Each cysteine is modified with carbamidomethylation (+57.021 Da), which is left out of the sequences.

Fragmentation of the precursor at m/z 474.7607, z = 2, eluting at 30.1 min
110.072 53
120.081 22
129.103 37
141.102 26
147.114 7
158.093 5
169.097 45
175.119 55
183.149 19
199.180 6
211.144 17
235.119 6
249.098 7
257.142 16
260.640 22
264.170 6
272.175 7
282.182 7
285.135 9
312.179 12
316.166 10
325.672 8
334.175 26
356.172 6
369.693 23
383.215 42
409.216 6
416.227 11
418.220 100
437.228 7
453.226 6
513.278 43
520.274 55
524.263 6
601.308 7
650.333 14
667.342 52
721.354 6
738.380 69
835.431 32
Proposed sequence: LPAFHAHR
Probability correct: 99%
Mods: none
Elemental formula: C44H65N15O9
Theoretical neutral mass: 947.5090 Da
Precursor error: -2.2 ppm
Bond coverage: 7 of 7
Protein: Cytochrome P450 2E1 (CYP2E1, P05181)
Residues: 103-110
Taxon: Homo sapiens
Precursor neutral mass: 947.507 Da
Peak identities:
110.072 53 imm H
120.081 22 imm F
129.103 37 unassigned
141.102 26 internal PA-CO
147.114 7 unassigned
158.093 5 y1-NH3
169.097 45 internal PA
175.119 55 y1
183.149 19 a2
199.180 6 unassigned
211.144 17 b2
235.119 6 unassigned
249.098 7 unassigned
257.142 16 internal FH-CO
260.640 22 y4 2+
264.170 6 b3-H2O
272.175 7 unassigned
282.182 7 b3
285.135 9 internal FH
312.179 12 y2
316.166 10 internal PAF
325.672 8 unassigned
334.175 26 y5 2+
356.172 6 internal AFH
369.693 23 y6 2+
383.215 42 y3
409.216 6 unassigned
416.227 11 unassigned
418.220 100 y7 2+
437.228 7 unassigned
453.226 6 internal PAFH
513.278 43 unassigned
520.274 55 y4
524.263 6 internal PAFHA
601.308 7 unassigned
650.333 14 unassigned
667.342 52 y5
721.354 6 y6-NH3
738.380 69 y6
835.431 32 y7

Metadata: Sample: Homo sapiens. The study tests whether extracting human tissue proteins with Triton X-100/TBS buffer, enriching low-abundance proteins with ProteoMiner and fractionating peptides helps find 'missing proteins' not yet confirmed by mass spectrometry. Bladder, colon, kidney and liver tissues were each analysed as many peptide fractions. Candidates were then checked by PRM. Sample details: material: liver tissue; method: LC-MS/MS, Q Exactive HF. MS/MS fragmentation: HCD.